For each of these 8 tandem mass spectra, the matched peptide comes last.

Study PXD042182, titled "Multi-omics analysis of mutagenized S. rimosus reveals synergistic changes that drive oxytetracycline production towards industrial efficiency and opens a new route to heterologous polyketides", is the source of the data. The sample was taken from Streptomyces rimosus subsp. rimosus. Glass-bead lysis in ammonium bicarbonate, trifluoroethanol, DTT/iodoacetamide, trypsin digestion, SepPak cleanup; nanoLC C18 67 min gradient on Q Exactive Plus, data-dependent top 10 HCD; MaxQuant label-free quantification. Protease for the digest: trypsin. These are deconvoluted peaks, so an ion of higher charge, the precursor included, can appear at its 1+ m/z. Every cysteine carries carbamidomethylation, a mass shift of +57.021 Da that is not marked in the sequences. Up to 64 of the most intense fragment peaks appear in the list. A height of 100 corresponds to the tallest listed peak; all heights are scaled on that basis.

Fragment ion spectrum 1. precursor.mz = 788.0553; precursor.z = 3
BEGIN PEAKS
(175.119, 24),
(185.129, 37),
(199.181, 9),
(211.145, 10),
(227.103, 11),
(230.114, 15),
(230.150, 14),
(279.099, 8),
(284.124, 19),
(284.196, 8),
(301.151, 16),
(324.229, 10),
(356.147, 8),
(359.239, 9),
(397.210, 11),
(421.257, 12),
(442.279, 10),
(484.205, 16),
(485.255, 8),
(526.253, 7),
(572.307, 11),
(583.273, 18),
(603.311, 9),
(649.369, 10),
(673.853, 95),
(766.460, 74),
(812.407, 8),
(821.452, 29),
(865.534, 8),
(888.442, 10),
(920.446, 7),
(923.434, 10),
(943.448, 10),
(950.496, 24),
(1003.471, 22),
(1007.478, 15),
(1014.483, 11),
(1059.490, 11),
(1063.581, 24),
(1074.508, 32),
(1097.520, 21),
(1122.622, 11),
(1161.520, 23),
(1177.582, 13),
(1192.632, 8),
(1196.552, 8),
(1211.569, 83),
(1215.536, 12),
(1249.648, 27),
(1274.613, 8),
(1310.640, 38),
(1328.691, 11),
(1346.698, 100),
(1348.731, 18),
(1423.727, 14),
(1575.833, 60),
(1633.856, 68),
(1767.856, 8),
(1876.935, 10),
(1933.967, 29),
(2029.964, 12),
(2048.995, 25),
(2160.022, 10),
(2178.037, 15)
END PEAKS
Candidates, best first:
* ALEDGGGEPLLVHADVADEDALR (0.99)
Mods: none | Elemental formula: C100H160N28O38 | Bonds covered: 14 of 22 | From protein: Phthiocerol/phenolphthiocerol synthesis polyketide synthase type I PpsE (ppsE3, A0ABY3ZBR3) | Protein positions: 1240-1262
Annotation: y1 (175.119) | y3 (359.239) | y5 (603.311) | y8 (888.442) | y9 (1003.471) | y10 (1074.508) | y11 (1211.569) | y12 (1310.640) | y13 (1423.727) | y15 (1633.856) | y18 (1876.935) | y19 (1933.967) | y20 (2048.995) | y21 (2178.037) | b2 (185.129) | y21-H2O (2160.022) | int(GEP) (284.124) | int(PLL) (324.229) | int(GEPL) (397.210) | int(LVHA) (421.257)

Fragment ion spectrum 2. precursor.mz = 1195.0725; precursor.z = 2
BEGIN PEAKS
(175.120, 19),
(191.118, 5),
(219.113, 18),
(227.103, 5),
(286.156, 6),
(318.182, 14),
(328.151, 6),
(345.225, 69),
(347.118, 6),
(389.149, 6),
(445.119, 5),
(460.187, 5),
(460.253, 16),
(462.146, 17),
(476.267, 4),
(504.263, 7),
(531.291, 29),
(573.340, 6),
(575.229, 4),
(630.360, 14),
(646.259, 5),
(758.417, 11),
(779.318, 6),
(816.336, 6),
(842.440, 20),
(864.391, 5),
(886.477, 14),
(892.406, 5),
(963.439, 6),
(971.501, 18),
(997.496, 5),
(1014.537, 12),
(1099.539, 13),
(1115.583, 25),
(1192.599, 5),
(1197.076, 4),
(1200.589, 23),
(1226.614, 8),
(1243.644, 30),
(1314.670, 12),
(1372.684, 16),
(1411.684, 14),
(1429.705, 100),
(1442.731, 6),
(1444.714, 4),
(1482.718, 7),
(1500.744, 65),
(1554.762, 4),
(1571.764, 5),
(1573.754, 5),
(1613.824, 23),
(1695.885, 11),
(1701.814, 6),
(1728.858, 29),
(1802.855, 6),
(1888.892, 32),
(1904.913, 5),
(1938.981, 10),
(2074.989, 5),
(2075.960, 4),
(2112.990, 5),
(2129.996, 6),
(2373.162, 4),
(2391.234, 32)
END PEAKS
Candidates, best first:
* FLPETTEEELTEGAGPDLDAVR (0.90)
Mods: none | Elemental formula: C103H161N25O40 | Bonds covered: 9 of 21 | From protein: Fumarate hydratase class I (fumB, A0ABY3Z0A9) | Protein positions: 343-364
Annotation: y1 (175.120) | y3 (345.225) | y4 (460.253) | y5 (573.340) | y8 (842.440) | y11 (1099.539) | y12 (1200.589) | y14 (1442.731) | y15 (1571.764) | int(PET) (328.151)

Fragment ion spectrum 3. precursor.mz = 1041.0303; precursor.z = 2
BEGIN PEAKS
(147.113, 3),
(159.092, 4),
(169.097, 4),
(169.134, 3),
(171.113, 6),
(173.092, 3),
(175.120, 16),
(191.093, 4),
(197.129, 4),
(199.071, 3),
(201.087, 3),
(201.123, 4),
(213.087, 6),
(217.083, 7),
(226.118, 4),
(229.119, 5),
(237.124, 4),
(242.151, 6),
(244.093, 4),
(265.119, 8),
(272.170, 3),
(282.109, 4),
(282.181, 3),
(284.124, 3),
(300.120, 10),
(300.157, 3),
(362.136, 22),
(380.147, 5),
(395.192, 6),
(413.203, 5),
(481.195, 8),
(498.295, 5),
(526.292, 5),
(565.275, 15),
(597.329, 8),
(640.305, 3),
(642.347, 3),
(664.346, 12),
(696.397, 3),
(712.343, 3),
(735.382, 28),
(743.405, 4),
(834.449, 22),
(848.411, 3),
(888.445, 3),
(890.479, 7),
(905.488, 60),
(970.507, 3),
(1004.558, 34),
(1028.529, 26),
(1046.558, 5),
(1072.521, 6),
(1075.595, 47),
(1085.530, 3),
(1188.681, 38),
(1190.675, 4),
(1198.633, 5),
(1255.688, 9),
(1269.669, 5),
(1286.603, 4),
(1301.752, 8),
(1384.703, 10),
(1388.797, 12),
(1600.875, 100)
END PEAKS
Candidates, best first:
* DTYTPDSLLAVAVAVFNER (0.99)
Mods: none | Elemental formula: C93H145N23O31 | Bonds covered: 14 of 18 | From protein: HTH-type transcriptional repressor KstR2 (kstR6, A0ABY3Z3M8) | Protein positions: 7-25
Annotation: y1 (175.120) | y4 (565.275) | y5 (664.346) | y6 (735.382) | y7 (834.449) | y8 (905.488) | y9 (1004.558) | y10 (1075.595) | y11 (1188.681) | y12 (1301.752) | y13 (1388.797) | y15 (1600.875) | b2 (217.083) | b3 (380.147) | b4 (481.195) | y14-H2O^2+ (743.405) | b2-H2O (199.071) | b3-H2O (362.136) | int(AV) (171.113) | int(SL) (201.123) | int(PD) (213.087) | int(TY-CO) (237.124) | int(AVA) (242.151) | int(NE) (244.093) | int(TY) (265.119) | int(PDS-H2O) (282.109) | int(PDS) (300.120) | int(PDSL) (413.203) | int(PDSLL) (526.292) | int(PDSLLA) (597.329)

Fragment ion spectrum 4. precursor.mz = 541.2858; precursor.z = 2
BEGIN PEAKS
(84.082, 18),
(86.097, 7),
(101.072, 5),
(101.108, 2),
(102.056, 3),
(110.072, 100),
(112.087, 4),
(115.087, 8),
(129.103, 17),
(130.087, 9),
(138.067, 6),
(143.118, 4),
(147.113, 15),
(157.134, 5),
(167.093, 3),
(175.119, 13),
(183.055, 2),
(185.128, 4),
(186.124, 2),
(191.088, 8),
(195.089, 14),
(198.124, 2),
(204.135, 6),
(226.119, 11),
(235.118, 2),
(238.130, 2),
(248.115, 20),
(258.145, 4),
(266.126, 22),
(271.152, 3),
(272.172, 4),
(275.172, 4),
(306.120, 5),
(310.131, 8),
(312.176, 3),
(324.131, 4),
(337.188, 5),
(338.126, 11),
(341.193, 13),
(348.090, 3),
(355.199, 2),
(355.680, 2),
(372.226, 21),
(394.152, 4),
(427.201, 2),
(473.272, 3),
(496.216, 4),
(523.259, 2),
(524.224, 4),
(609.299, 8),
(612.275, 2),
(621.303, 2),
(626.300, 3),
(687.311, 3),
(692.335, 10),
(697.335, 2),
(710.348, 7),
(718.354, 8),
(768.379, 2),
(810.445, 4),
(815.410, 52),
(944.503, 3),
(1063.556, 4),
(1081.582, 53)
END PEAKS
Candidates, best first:
* HGETALTPQK (0.99)
Mods: none | Elemental formula: C46H76N14O16 | Bonds covered: 8 of 9 | From protein: Phosphoserine phosphatase 1 (pspA6, A0ABY3Z779) | Protein positions: 199-208
Annotation: y1 (147.113) | y2 (275.172) | y3 (372.226) | y4 (473.272) | y9 (944.503) | b2 (195.089) | b3 (324.131) | b5 (496.216) | b6 (609.299) | b7 (710.348) | b7^2+ (355.680) | y1-H2O (129.103) | y1-NH3 (130.087) | y2-NH3 (258.145) | y3-NH3 (355.199) | b3-H2O (306.120) | b7-H2O (692.335) | a2 (167.093) | imm K-NH3 (84.082) | imm L/I (86.097) | imm Q (101.072) | imm K (101.108) | imm E (102.056) | imm H (110.072)

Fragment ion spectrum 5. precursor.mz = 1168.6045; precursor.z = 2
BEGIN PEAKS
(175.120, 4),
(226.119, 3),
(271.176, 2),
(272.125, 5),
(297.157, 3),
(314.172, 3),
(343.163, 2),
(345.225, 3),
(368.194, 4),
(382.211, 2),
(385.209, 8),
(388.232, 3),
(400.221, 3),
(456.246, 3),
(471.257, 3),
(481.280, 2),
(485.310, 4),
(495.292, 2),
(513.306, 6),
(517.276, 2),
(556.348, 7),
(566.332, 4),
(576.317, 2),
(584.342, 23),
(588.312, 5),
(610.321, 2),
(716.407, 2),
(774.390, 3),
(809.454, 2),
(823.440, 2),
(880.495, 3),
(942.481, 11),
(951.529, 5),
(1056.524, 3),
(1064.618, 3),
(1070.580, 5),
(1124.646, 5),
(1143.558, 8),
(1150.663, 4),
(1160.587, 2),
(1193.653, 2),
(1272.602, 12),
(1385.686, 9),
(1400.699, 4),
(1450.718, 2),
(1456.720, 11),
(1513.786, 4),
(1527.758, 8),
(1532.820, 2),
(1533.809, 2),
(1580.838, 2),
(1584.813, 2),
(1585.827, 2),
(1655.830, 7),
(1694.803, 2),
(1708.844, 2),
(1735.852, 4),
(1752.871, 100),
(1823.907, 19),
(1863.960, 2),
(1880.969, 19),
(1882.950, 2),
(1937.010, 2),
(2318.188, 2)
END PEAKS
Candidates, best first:
* KAAELAPQAAIESNPAWAENVR (0.99)
Mods: none | Elemental formula: C102H162N30O33 | Bonds covered: 17 of 21 | From protein: NAD(P)H dehydrogenase (Quinone) (SRIMR7_17385, A0ABY3Z0U8) | Protein positions: 54-75
Annotation: y1 (175.120) | y3 (388.232) | y4 (517.276) | y5 (588.312) | y6 (774.390) | y8 (942.481) | y9 (1056.524) | y10 (1143.558) | y11 (1272.602) | y12 (1385.686) | y13 (1456.720) | y14 (1527.758) | y15 (1655.830) | y16 (1752.871) | y17 (1823.907) | y18 (1937.010) | b3 (271.176) | b4 (400.221) | b5 (513.306) | b6 (584.342) | b8 (809.454) | b9 (880.495) | b10 (951.529) | b11 (1064.618) | b12 (1193.653) | y16-NH3 (1735.852) | b4-H2O (382.211) | b5-H2O (495.292) | b6-H2O (566.332) | a5 (485.310) | a6 (556.348) | int(PQ) (226.119) | int(AAE) (272.125) | int(APQ) (297.157) | int(AEL) (314.172) | int(ENV) (343.163) | int(APQA) (368.194) | int(AAEL) (385.209) | int(PQAAI) (481.280) | int(PQAAIE) (610.321)

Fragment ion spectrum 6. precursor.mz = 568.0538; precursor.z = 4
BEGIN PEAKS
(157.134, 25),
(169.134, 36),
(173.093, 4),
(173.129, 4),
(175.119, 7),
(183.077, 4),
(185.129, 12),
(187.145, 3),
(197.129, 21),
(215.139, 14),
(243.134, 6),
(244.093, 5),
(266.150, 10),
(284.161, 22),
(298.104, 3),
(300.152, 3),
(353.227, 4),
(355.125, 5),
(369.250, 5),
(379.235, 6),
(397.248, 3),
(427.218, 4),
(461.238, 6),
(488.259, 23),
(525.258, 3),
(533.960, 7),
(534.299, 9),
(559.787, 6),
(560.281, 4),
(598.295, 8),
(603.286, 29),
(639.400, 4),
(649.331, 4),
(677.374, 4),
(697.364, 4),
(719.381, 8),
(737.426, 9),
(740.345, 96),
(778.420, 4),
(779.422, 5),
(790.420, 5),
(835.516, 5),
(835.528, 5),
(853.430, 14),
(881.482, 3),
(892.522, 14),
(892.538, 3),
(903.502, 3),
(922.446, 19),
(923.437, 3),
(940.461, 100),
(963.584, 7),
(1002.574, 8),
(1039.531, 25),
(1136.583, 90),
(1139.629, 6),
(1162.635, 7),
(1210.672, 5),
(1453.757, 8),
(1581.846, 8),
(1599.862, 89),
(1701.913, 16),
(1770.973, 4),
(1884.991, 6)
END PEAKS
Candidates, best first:
* ALEADGIPVRPGPDALVHAQDK (0.90)
Mods: none | Elemental formula: C99H161N29O32 | Bonds covered: 7 of 21 | From protein: N5-carboxyaminoimidazole ribonucleotide synthase (purK, A0ABY3Z505) | Protein positions: 82-103
Annotation: y4 (461.238) | y5 (598.295) | y6 (697.364) | y8 (881.482) | y15 (1599.862) | y15^3+ (533.960) | y18 (1884.991) | b2 (185.129) | y15-H2O (1581.846) | a2 (157.134) | y15^3+ iso1 (534.299)

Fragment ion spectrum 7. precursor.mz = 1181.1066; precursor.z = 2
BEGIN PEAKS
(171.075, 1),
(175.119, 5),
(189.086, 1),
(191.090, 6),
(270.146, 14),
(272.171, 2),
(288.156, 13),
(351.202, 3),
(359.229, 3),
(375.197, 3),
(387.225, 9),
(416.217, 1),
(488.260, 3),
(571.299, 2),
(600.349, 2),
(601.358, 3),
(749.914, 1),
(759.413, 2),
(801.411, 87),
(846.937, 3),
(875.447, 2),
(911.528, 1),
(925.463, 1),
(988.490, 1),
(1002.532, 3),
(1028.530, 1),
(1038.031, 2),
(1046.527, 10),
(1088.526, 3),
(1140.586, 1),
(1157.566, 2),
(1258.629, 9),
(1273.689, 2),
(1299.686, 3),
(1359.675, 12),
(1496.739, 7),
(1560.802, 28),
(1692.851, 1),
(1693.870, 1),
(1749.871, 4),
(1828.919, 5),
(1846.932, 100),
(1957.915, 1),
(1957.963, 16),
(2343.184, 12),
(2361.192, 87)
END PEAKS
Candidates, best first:
* STVVQPGPVHTGLTADPSIEAER (0.99)
Mods: none | Elemental formula: C101H165N29O36 | Bonds covered: 13 of 22 | From protein: DUF3037 domain-containing protein (SRIMR7_36100, A0ABY3ZCS4) | Protein positions: 102-124
Annotation: y1 (175.119) | y3 (375.197) | y7 (801.411) | y10 (1088.526) | y12 (1258.629) | y13 (1359.675) | y14 (1496.739) | y16 (1692.851) | y16^2+ (846.937) | y17 (1749.871) | y17^2+ (875.447) | y18 (1846.932) | b2 (189.086) | b3 (288.156) | b4 (387.225) | b10 (1002.532) | b13 (1273.689) | b16 (1560.802) | y18-H2O (1828.919) | y19-NH3 (1957.963) | y20-H2O^2+ (1028.530) | b2-H2O (171.075) | b3-H2O (270.146) | a4 (359.229) | prec (2361.192) | int(PGPV) (351.202) | int(PGPVH) (488.260)

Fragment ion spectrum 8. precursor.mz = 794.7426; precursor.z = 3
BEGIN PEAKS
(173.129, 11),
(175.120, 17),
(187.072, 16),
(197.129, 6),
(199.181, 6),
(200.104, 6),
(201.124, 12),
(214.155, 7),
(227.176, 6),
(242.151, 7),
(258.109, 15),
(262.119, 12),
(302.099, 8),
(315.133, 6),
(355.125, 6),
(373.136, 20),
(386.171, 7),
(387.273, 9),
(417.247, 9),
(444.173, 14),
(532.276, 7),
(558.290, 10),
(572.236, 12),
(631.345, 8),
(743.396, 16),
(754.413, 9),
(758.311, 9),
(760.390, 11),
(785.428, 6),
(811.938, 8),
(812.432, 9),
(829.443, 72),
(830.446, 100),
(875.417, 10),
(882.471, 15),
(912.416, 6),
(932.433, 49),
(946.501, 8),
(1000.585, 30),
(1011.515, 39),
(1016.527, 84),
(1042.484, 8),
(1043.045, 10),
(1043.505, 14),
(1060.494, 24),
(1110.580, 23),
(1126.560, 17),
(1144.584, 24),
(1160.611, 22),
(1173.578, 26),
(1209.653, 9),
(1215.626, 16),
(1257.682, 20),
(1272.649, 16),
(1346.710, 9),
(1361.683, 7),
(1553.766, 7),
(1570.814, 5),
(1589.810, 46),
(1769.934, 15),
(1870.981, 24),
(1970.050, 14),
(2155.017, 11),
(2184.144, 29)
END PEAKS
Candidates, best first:
* VKGDSAPVQEVVLQGDEVDLER (0.99)
Mods: none | Elemental formula: C101H168N28O38 | Bonds covered: 14 of 21 | From protein: 3-octaprenyl-4-hydroxybenzoate carboxy-lyase (ubiD, A0ABY3Z3T3) | Protein positions: 119-140
Annotation: y1 (175.120) | y3 (417.247) | y4 (532.276) | y5 (631.345) | y6 (760.390) | y7 (875.417) | y8 (932.433) | y9 (1060.494) | y10 (1173.578) | y11 (1272.649) | b6 (558.290) | b8 (754.413) | b9 (882.471) | b10 (1011.515) | b11 (1110.580) | b12 (1209.653) | y9-H2O (1042.484) | int(GDE) (302.099)